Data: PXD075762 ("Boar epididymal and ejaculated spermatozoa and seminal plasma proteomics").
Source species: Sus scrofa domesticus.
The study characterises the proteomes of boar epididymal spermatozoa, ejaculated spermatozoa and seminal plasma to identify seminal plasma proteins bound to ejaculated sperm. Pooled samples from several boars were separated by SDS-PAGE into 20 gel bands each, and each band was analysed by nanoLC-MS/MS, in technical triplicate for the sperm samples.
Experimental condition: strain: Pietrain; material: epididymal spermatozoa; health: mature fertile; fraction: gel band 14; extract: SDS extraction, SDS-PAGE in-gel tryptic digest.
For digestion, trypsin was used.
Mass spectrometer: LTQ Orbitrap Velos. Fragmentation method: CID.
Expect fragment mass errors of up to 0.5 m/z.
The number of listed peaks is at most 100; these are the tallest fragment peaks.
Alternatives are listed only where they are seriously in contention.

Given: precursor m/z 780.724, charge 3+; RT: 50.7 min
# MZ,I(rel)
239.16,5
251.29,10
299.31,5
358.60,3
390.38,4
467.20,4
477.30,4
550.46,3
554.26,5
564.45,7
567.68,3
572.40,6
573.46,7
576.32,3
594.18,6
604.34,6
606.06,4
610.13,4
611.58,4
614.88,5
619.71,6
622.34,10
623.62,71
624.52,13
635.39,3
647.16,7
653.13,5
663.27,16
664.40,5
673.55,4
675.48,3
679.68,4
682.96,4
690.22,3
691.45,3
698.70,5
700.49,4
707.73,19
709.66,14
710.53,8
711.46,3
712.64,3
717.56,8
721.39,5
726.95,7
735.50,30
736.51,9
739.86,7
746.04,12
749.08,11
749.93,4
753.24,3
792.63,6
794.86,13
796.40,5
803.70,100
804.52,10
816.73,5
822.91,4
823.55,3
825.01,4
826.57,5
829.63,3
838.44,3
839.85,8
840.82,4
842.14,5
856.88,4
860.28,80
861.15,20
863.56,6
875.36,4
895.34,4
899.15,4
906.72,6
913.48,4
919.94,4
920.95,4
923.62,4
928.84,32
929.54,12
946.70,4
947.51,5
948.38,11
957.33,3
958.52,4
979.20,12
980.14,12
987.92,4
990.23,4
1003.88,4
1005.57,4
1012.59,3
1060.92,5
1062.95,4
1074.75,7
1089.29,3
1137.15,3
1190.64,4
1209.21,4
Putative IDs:
  YGYTHLSTGDLLRAEVSSGSAR 99%
Order not shown by the fragments: Y1-G2, S7-T8, G9-D10, L11-R13, A14-E15, V16-S17, S18-R22
Matched peaks: 477.30 = y5, 622.34 = b5, 623.62 = y12++, 663.27 = y7, 664.40 = y7 13C, 707.73 = y20+++, 709.66 = y14++, 735.50 = b6, 736.51 = b6 13C, 794.86 = y16-NH3++ or y16-H2O++, 803.70 = y16++, 839.85 = b15++, 860.28 = y17++, 863.56 = y9, 928.84 = y18++, 979.20 = y19++